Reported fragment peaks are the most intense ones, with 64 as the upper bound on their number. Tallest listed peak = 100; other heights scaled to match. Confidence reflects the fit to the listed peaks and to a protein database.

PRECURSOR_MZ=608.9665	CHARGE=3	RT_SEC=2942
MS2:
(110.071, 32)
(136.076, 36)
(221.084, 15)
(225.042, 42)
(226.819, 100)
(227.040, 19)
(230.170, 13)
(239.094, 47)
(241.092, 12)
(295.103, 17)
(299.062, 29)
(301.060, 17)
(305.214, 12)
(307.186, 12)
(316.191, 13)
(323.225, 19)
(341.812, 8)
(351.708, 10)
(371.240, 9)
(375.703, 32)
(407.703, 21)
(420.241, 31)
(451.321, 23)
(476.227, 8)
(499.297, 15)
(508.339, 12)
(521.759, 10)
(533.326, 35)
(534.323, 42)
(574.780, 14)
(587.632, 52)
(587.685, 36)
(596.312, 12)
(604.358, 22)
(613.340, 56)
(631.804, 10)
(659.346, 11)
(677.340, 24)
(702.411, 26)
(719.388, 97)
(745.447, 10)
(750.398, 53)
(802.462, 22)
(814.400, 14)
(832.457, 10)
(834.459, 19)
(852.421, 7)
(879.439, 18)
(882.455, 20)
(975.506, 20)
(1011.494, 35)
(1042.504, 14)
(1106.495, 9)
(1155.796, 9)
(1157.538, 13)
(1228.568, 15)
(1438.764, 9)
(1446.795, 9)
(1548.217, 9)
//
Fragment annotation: y5 at 677.340, y6 at 814.400, y6(2+) at 407.703, y8 at 1106.495, b1 at 420.241, b2 at 533.326, b3 at 604.358, b4 at 719.388, b5 at 882.455, b6 at 1011.494, b7(2+) at 574.780, b8(2+) at 631.804, y3-64 at 371.240, y4-64 at 499.297, y5-64 at 613.340, y6-64 at 750.398, y6-64(2+) at 375.703, y7-64 at 879.439, y8-64 at 1042.504, y9-64 at 1157.538, y10-64 at 1228.568, parent-64(3+) at 587.632, Imm-H at 110.071, Imm-Y at 136.076, cleaved tag at 305.214
Likeliest peptide: [+304.2071]-DIADYEHNQLM[+15.9949]R (firm)
Monoisotopic mass: 1823.8797 Da
Precursor error: -1.1 ppm
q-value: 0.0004
Precursor neutral mass: 1823.878 Da

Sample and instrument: Proteolytic enzyme: trypsin. Instrument: Orbitrap Fusion Lumos.